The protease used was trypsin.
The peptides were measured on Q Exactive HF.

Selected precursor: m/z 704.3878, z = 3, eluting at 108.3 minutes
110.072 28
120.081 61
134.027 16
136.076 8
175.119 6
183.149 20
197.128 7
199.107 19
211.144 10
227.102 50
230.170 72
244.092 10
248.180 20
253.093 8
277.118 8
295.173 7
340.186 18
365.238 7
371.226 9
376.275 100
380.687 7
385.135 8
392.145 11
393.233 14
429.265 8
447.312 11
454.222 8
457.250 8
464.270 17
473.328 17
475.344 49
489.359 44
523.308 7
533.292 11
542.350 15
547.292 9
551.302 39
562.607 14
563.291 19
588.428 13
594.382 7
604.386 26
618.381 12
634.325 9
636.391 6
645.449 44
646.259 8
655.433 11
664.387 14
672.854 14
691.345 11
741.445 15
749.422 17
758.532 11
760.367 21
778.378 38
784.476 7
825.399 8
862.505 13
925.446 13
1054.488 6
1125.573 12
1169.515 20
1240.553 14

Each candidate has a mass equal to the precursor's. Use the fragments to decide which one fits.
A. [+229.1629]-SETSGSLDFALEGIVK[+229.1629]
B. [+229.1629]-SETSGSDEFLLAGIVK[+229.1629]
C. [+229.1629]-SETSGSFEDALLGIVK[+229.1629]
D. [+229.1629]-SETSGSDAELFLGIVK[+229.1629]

Answer: C
b and y ions matched: 8 for A, 9 for B, 13 for C and 9 for D.

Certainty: 99%
Explained peaks: 120.081 (Imm-F) | 230.170 (tag ion) | 376.275 (y1) | 392.145 (int. FED) | 475.344 (y2) | 547.292 (b3) | 588.428 (y3) | 634.325 (b4) | 645.449 (y4) | 691.345 (b5) | 758.532 (y5) | 760.367 (b6-H2O) | 778.378 (b6) | 925.446 (b7) | 1054.488 (b8) | 1169.515 (b9) | 1240.553 (b10)